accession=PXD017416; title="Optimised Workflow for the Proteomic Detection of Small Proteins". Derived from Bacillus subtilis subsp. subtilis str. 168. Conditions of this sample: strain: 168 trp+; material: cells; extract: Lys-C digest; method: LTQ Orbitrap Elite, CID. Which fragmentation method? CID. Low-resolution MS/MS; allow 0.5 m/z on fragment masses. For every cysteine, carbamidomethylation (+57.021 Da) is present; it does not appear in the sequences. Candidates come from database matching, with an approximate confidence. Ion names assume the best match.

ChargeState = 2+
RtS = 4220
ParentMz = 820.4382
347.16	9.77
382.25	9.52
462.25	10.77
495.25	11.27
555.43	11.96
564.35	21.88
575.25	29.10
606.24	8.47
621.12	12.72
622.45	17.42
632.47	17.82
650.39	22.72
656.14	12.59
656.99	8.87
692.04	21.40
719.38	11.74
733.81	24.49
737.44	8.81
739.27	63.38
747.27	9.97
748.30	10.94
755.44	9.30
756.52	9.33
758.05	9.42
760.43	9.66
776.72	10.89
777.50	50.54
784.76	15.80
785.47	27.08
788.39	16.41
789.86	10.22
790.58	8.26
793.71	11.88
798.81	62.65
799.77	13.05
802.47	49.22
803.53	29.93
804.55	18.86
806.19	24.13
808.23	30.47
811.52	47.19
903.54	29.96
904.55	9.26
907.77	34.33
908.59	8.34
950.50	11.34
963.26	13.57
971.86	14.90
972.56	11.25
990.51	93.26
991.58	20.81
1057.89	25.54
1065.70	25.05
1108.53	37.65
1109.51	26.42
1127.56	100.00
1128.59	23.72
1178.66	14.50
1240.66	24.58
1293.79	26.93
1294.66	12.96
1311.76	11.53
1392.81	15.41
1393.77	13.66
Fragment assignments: [(347.16, "y3 +VTK"), (462.25, "y4 +D"), (575.25, "y5 +L"), (903.54, "y8 +VND"), (990.51, "y9 +S"), (1127.56, "y10 +H"), (564.35, "y10^2"), (1240.66, "y11 +L"), (621.12, "y11^2"), (1311.76, "y12 +A"), (692.04, "y13^2 +A"), (650.39, "b7"), (737.44, "b8 +S"), (950.50, "b10 +VN"), (1065.70, "b11 +D"), (1178.66, "b12 +L"), (1392.81, "b14 +DV"), (972.56, "y9-H2O"), (382.25, "b5-H2O"), (495.25, "b6-H2O"), (719.38, "b8-H2O"), (622.45, "a7"), (1293.79, "b13 or y12-H2O"), (811.52, "precursor-H2O^2"), (904.55, "y8 isotope"), (991.58, "y9 isotope"), (1128.59, "y10 isotope"), (1393.77, "b14 isotope")]
Interpretation: GSIAALHSVNDLDVTK, probability 0.99
PTMs: none; Molecular formula: C70H118N20O25; Theoretical neutral mass: 1638.8577 Da; Error: +2.5 ppm; Intensity explained: 47%; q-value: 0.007; Source protein: Flagellin (hag, P02968); Species: Bacillus subtilis; Precursor neutral mass: 1638.862 Da; Residues the ladder does not order: G1-I3, V9-N10, T15-K16